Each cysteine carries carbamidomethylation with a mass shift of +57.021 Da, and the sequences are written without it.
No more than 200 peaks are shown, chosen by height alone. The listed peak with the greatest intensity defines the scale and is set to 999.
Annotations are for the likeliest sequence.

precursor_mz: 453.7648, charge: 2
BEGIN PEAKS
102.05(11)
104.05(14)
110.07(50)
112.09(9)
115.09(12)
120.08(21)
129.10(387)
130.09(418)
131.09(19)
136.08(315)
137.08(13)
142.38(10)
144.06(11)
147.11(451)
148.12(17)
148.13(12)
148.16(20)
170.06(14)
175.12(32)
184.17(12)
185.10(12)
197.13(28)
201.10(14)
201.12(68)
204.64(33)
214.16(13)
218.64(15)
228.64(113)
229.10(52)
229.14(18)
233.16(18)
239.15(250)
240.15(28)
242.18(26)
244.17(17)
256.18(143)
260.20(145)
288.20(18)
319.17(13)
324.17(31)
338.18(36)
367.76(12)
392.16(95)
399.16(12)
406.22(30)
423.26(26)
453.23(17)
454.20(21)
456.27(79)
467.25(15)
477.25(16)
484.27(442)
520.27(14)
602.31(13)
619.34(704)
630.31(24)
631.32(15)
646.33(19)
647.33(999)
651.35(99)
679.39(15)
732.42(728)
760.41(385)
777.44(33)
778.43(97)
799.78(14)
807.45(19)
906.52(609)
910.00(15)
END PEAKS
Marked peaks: 147.11 y1, 260.20 y2, 423.26 y3, 651.35 y5, 807.45 y6, 256.18 b2, 484.27 b4, 647.33 b5, 324.17 b5++, 760.41 b6, 129.10 y1-H2O, 130.09 y1-NH3, 242.18 y2-H2O, 239.15 b2-NH3, 467.25 b4-NH3, 630.31 b5-NH3, 456.27 a4, 619.34 a5, 732.42 a6, 906.52 prec, 201.10 PM-CO internal, 229.10 PM internal, 392.16 PMY internal, 104.05 imm(M), 112.09 imm(R-NH3), 136.08 imm(Y), 131.09 y1-NH3 iso1, 137.08 imm(Y) iso1, 148.12 y1 iso1, 240.15 b2-NH3 iso1
Call: VRPMYLK
Estimated probability: 95%
Mods: none
Explained intensity: 87%
Bonds covered: 5 of 6
Stretches of unproven order: P3-M4

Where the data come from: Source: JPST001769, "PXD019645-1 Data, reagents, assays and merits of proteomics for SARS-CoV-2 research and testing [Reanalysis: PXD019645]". Proteins were subjected to digestion with trypsin. The measurements were made on Orbitrap Fusion Lumos.